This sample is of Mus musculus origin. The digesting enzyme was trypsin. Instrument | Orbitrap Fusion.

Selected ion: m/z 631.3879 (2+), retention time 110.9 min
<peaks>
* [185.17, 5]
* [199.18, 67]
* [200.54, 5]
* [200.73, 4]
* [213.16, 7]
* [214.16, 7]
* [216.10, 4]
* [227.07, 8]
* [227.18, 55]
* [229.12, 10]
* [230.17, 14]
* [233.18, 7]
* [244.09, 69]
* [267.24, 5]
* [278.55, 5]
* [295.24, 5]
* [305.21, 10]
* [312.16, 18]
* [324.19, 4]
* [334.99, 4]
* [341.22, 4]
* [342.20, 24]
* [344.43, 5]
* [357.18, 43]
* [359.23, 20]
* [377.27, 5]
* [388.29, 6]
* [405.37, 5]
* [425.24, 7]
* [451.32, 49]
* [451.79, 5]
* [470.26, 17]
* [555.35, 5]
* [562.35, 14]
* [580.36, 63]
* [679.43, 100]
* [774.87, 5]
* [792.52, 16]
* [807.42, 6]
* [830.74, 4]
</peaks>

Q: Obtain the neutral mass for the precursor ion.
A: It is 1260.761 Da, since (m/z − 1.00728) × 2 gives that value.

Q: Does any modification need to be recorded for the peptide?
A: Yes, record a TMTpro tag on K8.

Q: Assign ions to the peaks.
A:
- 451.32: y1 +K(tmtpro)
- 580.36: y2 +E
- 679.43: y3 +V
- 792.52: y4 +I
- 227.18: b2 +LL
- 342.20: b3 +D
- 470.26: b4 +Q
- 562.35: y2-H2O
- 451.79: y5-H2O²⁺
- 324.19: b3-H2O
- 199.18: a2
- 185.17: int IV-CO
- 213.16: int IV
- 216.10: int DQ-CO
- 229.12: int LD
- 244.09: int DQ
- 341.22: int QIV
- 357.18: int LDQ
- 305.21: tag ion

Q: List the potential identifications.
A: LLDQIVEK(tmtpro), probability 0.99

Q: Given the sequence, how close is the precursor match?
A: Referenced to the computed m/z of 631.3880, the error is -0.1 ppm.

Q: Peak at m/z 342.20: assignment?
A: What appears at m/z 342.20 is b3, namely the first 3 residues (LLD), charge 1+.

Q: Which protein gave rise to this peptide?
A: Far upstream element-binding protein 1 (Fubp1, Q91WJ8), residues 159 to 166.